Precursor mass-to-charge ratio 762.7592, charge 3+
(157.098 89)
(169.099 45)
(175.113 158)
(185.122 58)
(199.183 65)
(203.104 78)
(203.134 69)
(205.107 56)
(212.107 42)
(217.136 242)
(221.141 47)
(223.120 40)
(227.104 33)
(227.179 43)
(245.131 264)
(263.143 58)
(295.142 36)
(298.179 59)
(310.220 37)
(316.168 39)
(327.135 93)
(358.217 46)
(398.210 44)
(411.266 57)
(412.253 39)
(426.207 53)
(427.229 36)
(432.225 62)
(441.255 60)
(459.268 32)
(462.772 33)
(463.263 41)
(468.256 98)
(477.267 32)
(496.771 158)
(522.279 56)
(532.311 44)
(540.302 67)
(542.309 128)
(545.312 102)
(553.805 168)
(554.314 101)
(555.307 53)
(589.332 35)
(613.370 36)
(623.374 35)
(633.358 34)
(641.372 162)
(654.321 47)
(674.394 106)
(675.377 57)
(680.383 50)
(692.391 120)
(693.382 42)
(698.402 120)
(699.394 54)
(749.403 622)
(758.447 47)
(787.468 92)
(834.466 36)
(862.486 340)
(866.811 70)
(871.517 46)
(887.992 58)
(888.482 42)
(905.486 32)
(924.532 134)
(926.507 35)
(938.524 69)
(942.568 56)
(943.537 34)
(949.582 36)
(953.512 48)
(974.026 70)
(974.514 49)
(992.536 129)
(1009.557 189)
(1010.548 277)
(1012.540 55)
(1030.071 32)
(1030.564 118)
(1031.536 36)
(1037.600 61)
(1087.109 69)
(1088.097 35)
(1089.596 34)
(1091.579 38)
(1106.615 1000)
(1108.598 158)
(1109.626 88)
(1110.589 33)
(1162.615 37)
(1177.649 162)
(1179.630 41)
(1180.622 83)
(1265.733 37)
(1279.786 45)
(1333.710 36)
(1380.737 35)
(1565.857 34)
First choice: TPVIMVGPGTGVAPFIGFIQER
Confidence in the match: 0.99
Monoisotopic mass: 2285.2242 Da; Precursor mass error: +13.8 ppm; Matched intensity: 59%; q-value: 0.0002; Protein: NADPH--cytochrome P450 reductase (POR, P16435); Residues: 526-547; Neutral mass: 2285.256 Da
Interpreted peaks:
157.098	VG internal
169.099	AP internal
212.107	GPG internal
217.136	PF-CO internal
245.131	PF internal
298.179	b3
316.168	APF internal
358.217	PFI internal
411.266	b4
432.225	y3
441.255	PVIM internal
496.771	y8-NH3++
542.309	b5
545.312	y4
553.805	y9++
589.332	y10++
623.374	b6-H2O
641.372	b6
680.383	b7-H2O
692.391	y5
698.402	b7
749.403	y6
834.466	b9-H2O
862.486	y7
953.512	b10
992.536	b11-H2O
1009.557	y8
1010.548	b11
1089.596	y9-NH3
1091.579	b12-H2O
1106.615	y9
1109.626	b12
1162.615	b13-H2O
1177.649	y10
1180.622	b13
1333.710	y12

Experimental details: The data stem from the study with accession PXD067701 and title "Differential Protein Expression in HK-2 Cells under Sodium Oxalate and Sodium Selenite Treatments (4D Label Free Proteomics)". Sample origin: Homo sapiens. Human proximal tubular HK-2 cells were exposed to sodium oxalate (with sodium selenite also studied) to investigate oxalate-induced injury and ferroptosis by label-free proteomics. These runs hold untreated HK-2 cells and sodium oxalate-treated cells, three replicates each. Sample details: strain: HK-2; material: cells. enzyme=trypsin. Precursors were fragmented using HCD; instrument: Q Exactive.